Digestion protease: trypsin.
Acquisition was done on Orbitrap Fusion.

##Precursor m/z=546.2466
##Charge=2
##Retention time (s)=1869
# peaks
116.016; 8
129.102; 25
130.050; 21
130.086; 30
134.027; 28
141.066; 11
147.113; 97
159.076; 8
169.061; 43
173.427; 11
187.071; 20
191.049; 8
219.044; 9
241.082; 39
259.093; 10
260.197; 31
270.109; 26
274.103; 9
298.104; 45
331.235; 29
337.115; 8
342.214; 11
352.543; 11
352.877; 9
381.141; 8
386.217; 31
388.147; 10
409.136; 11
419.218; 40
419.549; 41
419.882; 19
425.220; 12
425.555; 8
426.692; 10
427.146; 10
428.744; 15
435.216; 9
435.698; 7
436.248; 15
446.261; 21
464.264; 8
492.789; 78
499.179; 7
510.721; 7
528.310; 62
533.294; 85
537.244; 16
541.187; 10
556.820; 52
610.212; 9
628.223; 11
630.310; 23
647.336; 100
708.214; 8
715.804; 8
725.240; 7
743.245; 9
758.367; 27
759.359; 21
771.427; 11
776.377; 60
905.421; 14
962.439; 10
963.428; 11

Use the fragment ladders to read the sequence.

For precursor m/z 546.2466 and charge 2+: neutral mass 1090.479 Da.

y series, C-terminal residue first, counted from water plus a proton (19.018):
y1 147.113: +128.095 = K
y2 260.197: +113.084 = L/I
y3 331.235: +71.038 = A
y4 446.261: +115.026 = D
y5 533.294: +87.033 = S
y6 647.336: +114.042 = N
y7 776.377: +129.041 = E
y8 905.421: +129.044 = E
y9 962.439: +57.018 = G
What is left from the last y ion to MH+: 129.05 = E

The matched peptide is EGEENSDAIK, calculated mass 1090.478 Da. Caveat: nothing in these steps tells L from I.

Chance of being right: 0.99
Marked peaks:
- y1, 147.113
- y2, 260.197
- y3, 331.235
- y4, 446.261
- y5, 533.294
- y6, 647.336
- y7, 776.377
- y8, 905.421
- y9, 962.439
- b2, 187.071
- y1-H2O, 129.102
- y1-NH3, 130.086
- y6-NH3, 630.310
- y7-H2O, 758.367
- y7-NH3, 759.359
- b2-H2O, 169.061
- b3-H2O, 298.104
- b4-H2O, 427.146
- b5-H2O, 541.187
- b6-H2O, 628.223
- b7-H2O, 743.245
- a2, 159.076
- parent-H2O²⁺, 537.244
- EE-H2O internal, 241.082
- EE internal, 259.093
- SDA internal, 274.103
- NSDA internal, 388.147